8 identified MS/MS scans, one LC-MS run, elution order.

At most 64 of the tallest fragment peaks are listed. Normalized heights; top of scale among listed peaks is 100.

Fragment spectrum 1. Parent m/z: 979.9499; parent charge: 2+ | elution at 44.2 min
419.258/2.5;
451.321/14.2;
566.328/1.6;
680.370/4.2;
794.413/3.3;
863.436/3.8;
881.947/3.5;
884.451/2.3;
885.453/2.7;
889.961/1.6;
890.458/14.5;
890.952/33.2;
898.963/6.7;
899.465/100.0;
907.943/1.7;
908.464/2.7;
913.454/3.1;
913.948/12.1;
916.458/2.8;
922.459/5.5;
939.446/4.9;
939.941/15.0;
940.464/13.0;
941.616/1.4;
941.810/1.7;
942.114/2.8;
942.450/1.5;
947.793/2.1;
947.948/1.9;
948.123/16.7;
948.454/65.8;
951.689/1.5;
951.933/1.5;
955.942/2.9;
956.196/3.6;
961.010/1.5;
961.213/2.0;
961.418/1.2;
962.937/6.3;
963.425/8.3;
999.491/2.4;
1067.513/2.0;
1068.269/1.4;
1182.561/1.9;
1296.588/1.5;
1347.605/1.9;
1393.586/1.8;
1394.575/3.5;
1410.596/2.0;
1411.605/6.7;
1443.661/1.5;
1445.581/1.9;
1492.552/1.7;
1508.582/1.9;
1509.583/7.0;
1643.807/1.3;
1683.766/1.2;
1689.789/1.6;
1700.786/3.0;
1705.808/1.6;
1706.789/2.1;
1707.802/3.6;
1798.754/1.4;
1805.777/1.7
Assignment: (tmtpro)-NFNNS(ph)NGNM(ox)DK(tmtpro) 90%
Calculated monoisotopic mass: 1957.8850 Da; Mass error: +0.1 ppm; Backbone bonds with an ion: 7 of 10; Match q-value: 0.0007; Organism: Plasmodium falciparum; Order not fixed by the main ion series: G7-D10
Assigned peaks: 419.258 = b1, 451.321 = y1, 566.328 = b2, 680.370 = b3, 794.413 = b4, 863.436 = b5-H3PO4, 884.451 = y5, 947.948 = parent-CH4SO^2, 961.418 = b5, 1067.513 = y7-H3PO4, 1393.586 = y9, 1410.596 = b10-H3PO4, 1508.582 = b10

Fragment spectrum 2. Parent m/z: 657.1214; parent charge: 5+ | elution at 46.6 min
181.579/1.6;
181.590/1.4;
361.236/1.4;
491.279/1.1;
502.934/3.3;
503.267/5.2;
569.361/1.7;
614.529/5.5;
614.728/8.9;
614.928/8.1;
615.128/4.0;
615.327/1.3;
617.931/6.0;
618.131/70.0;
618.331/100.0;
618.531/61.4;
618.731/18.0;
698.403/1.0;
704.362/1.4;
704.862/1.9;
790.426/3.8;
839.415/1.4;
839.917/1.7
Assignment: (tmtpro)-ADTLK(tmtpro)EES(ph)DVS(ph)DNHHNNRK(tmtpro) 85%; else (tmtpro)-ADT(ph)LK(tmtpro)EESDVS(ph)DNHHNNRK(tmtpro) 5%
The fragments leave the site open.
Calculated monoisotopic mass: 3280.5696 Da; Mass error: +0.3 ppm; Backbone bonds with an ion: 5 of 18; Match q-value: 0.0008; Organism: Plasmodium falciparum; Order not fixed by the main ion series: A1-D2, T3-K5, S8-D9, V10-N16, N17-K19
Assigned peaks (top candidate): 361.236 = y3^2, 491.279 = b2, 569.361 = b5^2, 698.403 = b7^2, 704.362 = y9-H3PO4^2, 704.862 = y9-H3PO4^2+i, 790.426 = b9-H3PO4^2, 839.415 = b9^2, 839.917 = b9^2+i

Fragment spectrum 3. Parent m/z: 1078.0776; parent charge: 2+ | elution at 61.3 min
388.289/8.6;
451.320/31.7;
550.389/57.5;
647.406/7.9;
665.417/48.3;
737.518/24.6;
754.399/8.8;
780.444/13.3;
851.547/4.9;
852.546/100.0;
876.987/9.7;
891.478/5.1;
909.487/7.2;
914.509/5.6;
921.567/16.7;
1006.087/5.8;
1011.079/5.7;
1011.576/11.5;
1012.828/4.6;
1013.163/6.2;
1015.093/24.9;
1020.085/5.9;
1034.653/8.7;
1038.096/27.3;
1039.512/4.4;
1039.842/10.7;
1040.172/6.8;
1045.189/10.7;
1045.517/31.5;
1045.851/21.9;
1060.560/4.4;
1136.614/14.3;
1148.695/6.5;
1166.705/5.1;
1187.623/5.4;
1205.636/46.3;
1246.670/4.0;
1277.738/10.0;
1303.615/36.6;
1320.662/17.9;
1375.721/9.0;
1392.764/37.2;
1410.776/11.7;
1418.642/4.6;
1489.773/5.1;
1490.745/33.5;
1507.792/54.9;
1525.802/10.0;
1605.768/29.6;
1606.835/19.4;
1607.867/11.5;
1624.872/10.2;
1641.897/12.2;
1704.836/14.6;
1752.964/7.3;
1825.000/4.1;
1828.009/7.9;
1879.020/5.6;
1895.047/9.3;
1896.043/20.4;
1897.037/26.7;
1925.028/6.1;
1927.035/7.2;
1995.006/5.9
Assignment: (tmtpro)-K(tmtpro)DS(ph)LNEDDVK(tmtpro) 99%
Calculated monoisotopic mass: 2154.1391 Da; Mass error: +0.7 ppm; Backbone bonds with an ion: 8 of 9; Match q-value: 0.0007; Organism: Plasmodium falciparum; Order not fixed by the main ion series: L4-N5
Assigned peaks: 451.320 = y1, 550.389 = y2, 647.406 = y3-H2O, 665.417 = y3, 737.518 = b1, 754.399 = b8-H3PO4^2, 780.444 = y4, 852.546 = b2, 891.478 = y5-H2O, 909.487 = y5, 921.567 = b3-H3PO4, 1034.653 = b4-H3PO4, 1136.614 = y7, 1148.695 = b5-H3PO4, 1205.636 = y8-H3PO4, 1246.670 = b5, 1277.738 = b6-H3PO4, 1303.615 = y8, 1320.662 = y9-H3PO4, 1375.721 = b6, 1392.764 = b7-H3PO4, 1418.642 = y9, 1490.745 = b7, 1507.792 = b8-H3PO4, 1605.768 = b8, 1704.836 = b9

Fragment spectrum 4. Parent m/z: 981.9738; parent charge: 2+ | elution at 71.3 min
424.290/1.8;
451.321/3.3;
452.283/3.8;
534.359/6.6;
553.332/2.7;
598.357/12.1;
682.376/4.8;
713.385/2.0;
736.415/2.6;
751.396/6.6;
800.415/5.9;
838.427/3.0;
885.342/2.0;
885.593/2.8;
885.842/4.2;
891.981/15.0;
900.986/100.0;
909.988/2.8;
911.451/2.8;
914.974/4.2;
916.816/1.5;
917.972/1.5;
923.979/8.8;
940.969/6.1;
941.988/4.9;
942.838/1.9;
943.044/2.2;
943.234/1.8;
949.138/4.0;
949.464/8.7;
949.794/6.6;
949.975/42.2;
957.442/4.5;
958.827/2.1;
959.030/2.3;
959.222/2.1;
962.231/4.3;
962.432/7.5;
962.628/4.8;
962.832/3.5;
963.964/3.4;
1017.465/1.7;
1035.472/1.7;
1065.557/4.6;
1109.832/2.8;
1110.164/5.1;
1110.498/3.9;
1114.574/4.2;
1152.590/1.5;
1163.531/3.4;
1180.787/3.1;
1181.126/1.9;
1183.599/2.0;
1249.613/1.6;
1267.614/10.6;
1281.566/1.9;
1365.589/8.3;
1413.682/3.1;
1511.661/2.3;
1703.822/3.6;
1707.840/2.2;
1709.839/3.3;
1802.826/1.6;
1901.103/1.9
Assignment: (tmtpro)-FTES(ph)SVQSDM(ox)K(tmtpro) 98%
Calculated monoisotopic mass: 1961.9303 Da; Mass error: +1.4 ppm; Backbone bonds with an ion: 9 of 10; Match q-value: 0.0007; Organism: Plasmodium falciparum; Order not fixed by the main ion series: S5-V6
Assigned peaks: 424.290 = a1, 451.321 = y1, 452.283 = b1, 534.359 = y2-CH4SO, 553.332 = b2, 598.357 = y2, 682.376 = b3, 713.385 = y3, 736.415 = y4-CH4SO, 751.396 = b4-H3PO4, 800.415 = y4, 838.427 = b5-H3PO4, 911.451 = y5-NH3, 949.975 = parent-CH4SO^2, 1017.465 = b6-H2O, 1035.472 = b6, 1065.557 = b7-H3PO4, 1114.574 = y7, 1152.590 = b8-H3PO4, 1163.531 = b7, 1183.599 = y8-H3PO4, 1267.614 = b9-H3PO4, 1281.566 = y8, 1365.589 = b9, 1413.682 = y10-H3PO4, 1511.661 = y10

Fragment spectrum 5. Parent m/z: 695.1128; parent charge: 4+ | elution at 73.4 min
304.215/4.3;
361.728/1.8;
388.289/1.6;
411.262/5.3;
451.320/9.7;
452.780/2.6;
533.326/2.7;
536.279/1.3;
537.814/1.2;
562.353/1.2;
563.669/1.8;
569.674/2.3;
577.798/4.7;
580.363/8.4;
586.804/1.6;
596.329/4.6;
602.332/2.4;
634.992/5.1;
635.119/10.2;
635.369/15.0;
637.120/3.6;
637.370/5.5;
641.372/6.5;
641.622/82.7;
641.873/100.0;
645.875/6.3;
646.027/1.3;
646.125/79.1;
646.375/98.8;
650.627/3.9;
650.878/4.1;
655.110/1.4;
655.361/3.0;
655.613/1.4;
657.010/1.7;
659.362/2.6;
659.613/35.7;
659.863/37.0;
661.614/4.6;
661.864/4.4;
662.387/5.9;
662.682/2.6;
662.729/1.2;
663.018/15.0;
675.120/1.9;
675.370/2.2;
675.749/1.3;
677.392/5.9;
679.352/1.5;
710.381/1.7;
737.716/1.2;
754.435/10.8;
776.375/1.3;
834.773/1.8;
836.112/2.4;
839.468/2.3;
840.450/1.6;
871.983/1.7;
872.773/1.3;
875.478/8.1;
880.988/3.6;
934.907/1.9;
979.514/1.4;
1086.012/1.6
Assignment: (tmtpro)-LDNIDAK(tmtpro)ETS(ph)T(ph)VDRK(tmtpro) 85%
Calculated monoisotopic mass: 2776.4231 Da; Mass error: -0.4 ppm; Backbone bonds with an ion: 7 of 14; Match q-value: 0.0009; Organism: Plasmodium falciparum; Order not fixed by the main ion series: L1-D2, N3-D5, A6-E8, T9-T11
Assigned peaks: 304.215 = y2^2, 361.728 = y3^2, 411.262 = y4^2, 451.320 = y1, 452.780 = y5-H3PO4^2, 533.326 = b2, 536.279 = y6-H3PO4^2, 586.804 = y7-H3PO4^2, 634.992 = y10^3, 754.435 = b8^2, 776.375 = b14^3, 839.468 = b10-H3PO4^2, 875.478 = b5, 979.514 = b12-H3PO4^2, 1086.012 = b13^2

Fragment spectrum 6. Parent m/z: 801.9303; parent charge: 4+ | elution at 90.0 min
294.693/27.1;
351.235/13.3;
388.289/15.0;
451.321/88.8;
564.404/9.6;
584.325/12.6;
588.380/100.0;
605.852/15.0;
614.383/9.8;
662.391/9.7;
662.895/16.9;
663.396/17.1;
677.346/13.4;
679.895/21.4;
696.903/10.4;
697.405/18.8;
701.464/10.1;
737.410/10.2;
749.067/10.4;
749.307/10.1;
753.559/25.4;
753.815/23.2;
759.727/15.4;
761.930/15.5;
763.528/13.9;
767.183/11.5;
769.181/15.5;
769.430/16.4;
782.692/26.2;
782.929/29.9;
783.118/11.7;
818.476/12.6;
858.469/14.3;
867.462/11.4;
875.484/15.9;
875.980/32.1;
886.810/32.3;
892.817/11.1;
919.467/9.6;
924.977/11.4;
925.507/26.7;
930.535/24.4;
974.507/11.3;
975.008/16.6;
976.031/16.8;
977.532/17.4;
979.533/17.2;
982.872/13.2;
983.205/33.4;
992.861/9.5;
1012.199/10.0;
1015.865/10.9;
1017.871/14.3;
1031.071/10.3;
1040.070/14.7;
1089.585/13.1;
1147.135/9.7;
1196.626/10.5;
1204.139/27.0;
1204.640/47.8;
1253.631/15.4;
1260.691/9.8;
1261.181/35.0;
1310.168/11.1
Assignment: (tmtpro)-NEETK(tmtpro)LS(ph)EIDVTQVNDIHK(tmtpro) 98%
Calculated monoisotopic mass: 3203.6897 Da; Mass error: +0.8 ppm; Backbone bonds with an ion: 7 of 18; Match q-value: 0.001; Organism: Plasmodium falciparum; Order not fixed by the main ion series: N1-E3, T4-K5, S7-V14, N15-D16
Assigned peaks: 294.693 = y2^2, 351.235 = y3^2, 451.321 = y1, 588.380 = y2, 605.852 = b5^2, 662.391 = b6^2, 663.396 = int ETK(tmtpro), 677.346 = b3, 696.903 = b7-H3PO4^2, 701.464 = y3, 875.484 = b10-H3PO4^2, 875.980 = b10-H3PO4^2+i, 930.535 = y5

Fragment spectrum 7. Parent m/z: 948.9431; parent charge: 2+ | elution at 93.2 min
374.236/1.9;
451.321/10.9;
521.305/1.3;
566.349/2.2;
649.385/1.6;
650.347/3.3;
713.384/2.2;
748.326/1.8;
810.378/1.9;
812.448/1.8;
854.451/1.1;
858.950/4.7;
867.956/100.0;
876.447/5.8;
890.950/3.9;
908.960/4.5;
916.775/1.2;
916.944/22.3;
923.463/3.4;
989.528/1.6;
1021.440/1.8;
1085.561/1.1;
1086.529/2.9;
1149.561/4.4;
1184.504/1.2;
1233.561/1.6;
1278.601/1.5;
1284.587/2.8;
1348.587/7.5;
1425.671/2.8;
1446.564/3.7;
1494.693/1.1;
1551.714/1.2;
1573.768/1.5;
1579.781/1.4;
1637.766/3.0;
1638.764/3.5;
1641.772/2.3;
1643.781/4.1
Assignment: (tmtpro)-S(ph)FEC(cam)IYM(ox)DK(tmtpro) 99%
Calculated monoisotopic mass: 1895.8696 Da; Mass error: +1.1 ppm; Backbone bonds with an ion: 8 of 8; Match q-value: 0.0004; Organism: Plasmodium falciparum; Order not fixed by the main ion series: none
Assigned peaks: 451.321 = y1, 521.305 = b2-H3PO4, 566.349 = y2, 649.385 = y3-CH4SO, 650.347 = b3-H3PO4, 713.384 = y3, 748.326 = b3, 810.378 = b4-H3PO4, 812.448 = y4-CH4SO, 876.447 = y4, 916.944 = parent-CH4SO^2, 923.463 = b5-H3PO4, 989.528 = y5, 1021.440 = b5, 1085.561 = y6-CH4SO, 1086.529 = b6-H3PO4, 1149.561 = y6, 1184.504 = b6, 1233.561 = b7-H3PO4, 1278.601 = y7, 1348.587 = b8-H3PO4, 1425.671 = y8, 1446.564 = b8

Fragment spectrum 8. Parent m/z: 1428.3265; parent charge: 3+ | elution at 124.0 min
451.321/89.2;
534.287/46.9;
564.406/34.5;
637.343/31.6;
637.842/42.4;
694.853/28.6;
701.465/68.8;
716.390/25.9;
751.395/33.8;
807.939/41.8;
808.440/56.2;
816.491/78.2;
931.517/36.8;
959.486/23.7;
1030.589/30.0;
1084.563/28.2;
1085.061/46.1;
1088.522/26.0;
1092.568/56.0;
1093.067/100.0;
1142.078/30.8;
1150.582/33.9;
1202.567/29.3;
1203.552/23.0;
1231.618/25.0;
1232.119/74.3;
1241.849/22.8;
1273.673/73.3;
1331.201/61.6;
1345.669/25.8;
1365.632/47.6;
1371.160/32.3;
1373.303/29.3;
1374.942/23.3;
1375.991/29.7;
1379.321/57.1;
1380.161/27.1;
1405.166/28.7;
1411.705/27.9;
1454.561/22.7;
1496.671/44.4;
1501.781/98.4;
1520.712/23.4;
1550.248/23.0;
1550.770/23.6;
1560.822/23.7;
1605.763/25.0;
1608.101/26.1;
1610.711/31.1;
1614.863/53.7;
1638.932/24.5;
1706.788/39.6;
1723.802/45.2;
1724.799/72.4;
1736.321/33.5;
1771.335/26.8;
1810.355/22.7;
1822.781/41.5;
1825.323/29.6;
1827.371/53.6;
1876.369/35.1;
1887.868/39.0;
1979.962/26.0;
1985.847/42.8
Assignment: (tmtpro)-NDLS(ph)NEENYMNIYDNNNNIIIDNEVDDHLK(tmtpro) 99%
Calculated monoisotopic mass: 4281.9659 Da; Mass error: -1.9 ppm; Backbone bonds with an ion: 13 of 29; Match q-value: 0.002; Organism: Plasmodium falciparum; Order not fixed by the main ion series: N1-D2, L3-I12, Y13-D14, N15-I19, N23-E24
Assigned peaks: 451.321 = y1, 534.287 = b2, 564.406 = y2, 637.343 = y8^2, 637.842 = y8^2+i, 694.853 = y9^2, 701.465 = y3, 716.390 = b4-H3PO4, 751.395 = y10^2, 807.939 = y11^2, 808.440 = y11^2+i, 816.491 = y4, 931.517 = y5, 959.486 = b6-H3PO4, 1030.589 = y6, 1088.522 = b7-H3PO4, 1092.568 = y16^2, 1093.067 = y16^2+i, 1202.567 = b8-H3PO4, 1231.618 = y18^2, 1273.673 = y8, 1365.632 = b9-H3PO4, 1496.671 = b10-H3PO4, 1501.781 = y10, 1610.711 = b11-H3PO4, 1614.863 = y11, 1723.802 = b12-H3PO4, 1724.799 = b12-H3PO4+i

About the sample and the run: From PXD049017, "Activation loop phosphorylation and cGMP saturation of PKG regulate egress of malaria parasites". Sample origin: Plasmodium falciparum 3D7. Sample conditions: strain: 3D7; material: schizonts; treatment: compound 2 for 2 h then washout for 15 min; extract: phosphopeptides (SMOAC TiO2 and Fe-NTA), high pH reversed-phase fraction; tmt mix: PKG-GFP control, pkg T695A and pkg T695E lines (rapamycin treated), 3 biological x 2 technical replicates; fraction: 4. The peptides result from digestion with trypsin. Measured on Orbitrap Eclipse (CID).